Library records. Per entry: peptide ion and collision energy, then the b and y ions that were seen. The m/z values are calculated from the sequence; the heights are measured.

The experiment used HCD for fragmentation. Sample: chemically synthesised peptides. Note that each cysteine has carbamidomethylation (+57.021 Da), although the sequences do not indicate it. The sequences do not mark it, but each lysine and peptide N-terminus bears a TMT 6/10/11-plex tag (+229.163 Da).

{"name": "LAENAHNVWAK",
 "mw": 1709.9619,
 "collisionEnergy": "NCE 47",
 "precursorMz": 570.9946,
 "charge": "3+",
 "peaks": {"343.254": [46, "b1"], "376.276": [56, "y1"], "414.291": [40, "b2"], "433.240": [9, "b6++"], "447.313": [62, "y2"], "490.262": [8, "b7++"], "543.334": [58, "b3"], "633.392": [25, "y3"], "657.377": [100, "b4"], "728.414": [56, "b5"], "732.461": [5, "y4"], "846.503": [2, "y5"], "865.473": [1, "b6"]}}

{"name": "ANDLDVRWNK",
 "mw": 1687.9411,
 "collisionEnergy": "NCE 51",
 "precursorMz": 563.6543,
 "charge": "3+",
 "peaks": {"301.207": [24, "b1"], "376.276": [24, "y1"], "415.250": [19, "b2"], "416.753": [2, "y4++"], "466.287": [12, "y5++"], "490.319": [30, "y2"], "530.277": [100, "b3"], "643.361": [9, "b4"], "657.344": [3, "b9++"], "676.398": [17, "y3"], "758.388": [47, "b5"], "857.457": [3, "b6"]}}

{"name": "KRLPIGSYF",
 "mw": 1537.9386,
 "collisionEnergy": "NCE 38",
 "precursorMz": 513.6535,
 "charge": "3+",
 "peaks": {"166.086": [100, "y1"], "294.218": [2, "b1++"], "329.150": [22, "y2"], "372.268": [20, "b2++"], "428.810": [9, "b3++"], "477.337": [7, "b4++"], "533.879": [14, "b5++"], "562.389": [45, "b6++"], "587.428": [2, "b1"], "605.905": [99, "b7++"], "687.437": [11, "b8++"]}}

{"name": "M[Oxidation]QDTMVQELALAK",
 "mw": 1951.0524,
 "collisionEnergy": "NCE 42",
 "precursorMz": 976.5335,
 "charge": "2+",
 "peaks": {"376.276": [100, "y1"], "377.206": [13, "b1"], "447.313": [85, "y2"], "560.397": [55, "y3"], "616.368": [6, "y9++"], "620.291": [13, "b3"], "631.434": [49, "y4"], "721.339": [9, "b4"], "744.518": [28, "y5"], "852.379": [16, "b5"], "873.561": [16, "y6"], "951.448": [8, "b6"], "1001.619": [12, "y7"], "1100.688": [4, "y8"], "1231.728": [6, "y9"], "1332.776": [5, "y10"]}}

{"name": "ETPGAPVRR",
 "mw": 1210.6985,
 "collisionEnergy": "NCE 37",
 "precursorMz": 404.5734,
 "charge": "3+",
 "peaks": {"175.119": [100, "y1"], "264.174": [28, "y4++"], "331.220": [16, "y2"], "359.213": [26, "b1"], "376.730": [35, "y7++"], "427.254": [11, "y8++"], "460.260": [78, "b2"], "527.341": [16, "y4"], "614.335": [79, "b4"], "655.400": [7, "y6"], "685.372": [21, "b5"], "752.453": [8, "y7"]}}